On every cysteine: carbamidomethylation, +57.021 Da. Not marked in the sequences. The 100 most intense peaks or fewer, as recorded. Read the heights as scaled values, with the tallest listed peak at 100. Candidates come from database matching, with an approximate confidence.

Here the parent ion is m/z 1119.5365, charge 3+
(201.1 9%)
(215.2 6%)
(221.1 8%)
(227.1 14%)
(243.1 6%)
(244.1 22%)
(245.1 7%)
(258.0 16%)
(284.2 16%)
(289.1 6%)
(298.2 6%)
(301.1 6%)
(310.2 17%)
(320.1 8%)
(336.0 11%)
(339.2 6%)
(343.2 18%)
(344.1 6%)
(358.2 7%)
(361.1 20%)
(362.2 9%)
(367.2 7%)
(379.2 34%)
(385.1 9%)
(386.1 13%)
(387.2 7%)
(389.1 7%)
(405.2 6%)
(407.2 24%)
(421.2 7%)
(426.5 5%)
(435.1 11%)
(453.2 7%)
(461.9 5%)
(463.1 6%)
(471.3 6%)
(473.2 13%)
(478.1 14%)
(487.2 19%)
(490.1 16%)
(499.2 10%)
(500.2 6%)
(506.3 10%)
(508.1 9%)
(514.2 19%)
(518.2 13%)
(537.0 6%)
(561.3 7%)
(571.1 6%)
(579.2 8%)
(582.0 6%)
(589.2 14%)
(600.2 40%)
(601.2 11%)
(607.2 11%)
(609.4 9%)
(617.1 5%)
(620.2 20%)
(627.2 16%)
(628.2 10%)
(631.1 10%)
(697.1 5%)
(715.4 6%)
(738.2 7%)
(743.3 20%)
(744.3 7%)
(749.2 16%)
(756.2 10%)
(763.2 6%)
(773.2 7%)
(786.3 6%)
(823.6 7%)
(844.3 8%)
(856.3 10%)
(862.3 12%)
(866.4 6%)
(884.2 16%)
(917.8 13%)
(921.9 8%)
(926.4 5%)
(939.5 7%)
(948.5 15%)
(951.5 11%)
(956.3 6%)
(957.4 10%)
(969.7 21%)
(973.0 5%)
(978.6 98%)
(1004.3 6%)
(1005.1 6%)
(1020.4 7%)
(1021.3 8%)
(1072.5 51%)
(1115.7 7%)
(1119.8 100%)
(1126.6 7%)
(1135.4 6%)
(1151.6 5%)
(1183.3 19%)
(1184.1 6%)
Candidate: ADGYVTPCQLEDLPLGHILEDSM[Oxidation]ADIGSPAR - confident, 99%
PTMs: oxidation on M23
Precursor error: +5.2 ppm
Explained intensity: 20%
Bond coverage: 13 of 30
Taxon: Bacillus subtilis
Observed mass: 3355.588 Da
Ions assigned:
mz,ion
244.1,b3
343.2,y3
358.2,y7++
389.1,b4-H2O
407.2,b4
487.2,y5
506.3,b5
579.2,a6
589.2,b6-H2O
600.2,y6 or y17+++
607.2,b6
715.4,y7
786.3,y8
856.3,b16-H2O++
948.5,y18++
1020.4,y10
1126.6,y21++
1135.4,y11
1183.3,y22++

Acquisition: Taxonomy: Bacillus subtilis subsp. subtilis NCIB 3610 = ATCC 6051 = DSM 10. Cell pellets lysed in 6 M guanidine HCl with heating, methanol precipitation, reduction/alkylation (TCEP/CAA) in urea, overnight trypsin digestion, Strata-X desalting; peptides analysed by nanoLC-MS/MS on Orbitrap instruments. Sample details: strain: NCIB 3610; material: pellicle biofilm cells; time: 32 h. Peptides were generated by digestion with trypsin. How were the ions fragmented? By HCD. Expect fragment mass errors of up to 0.5 m/z.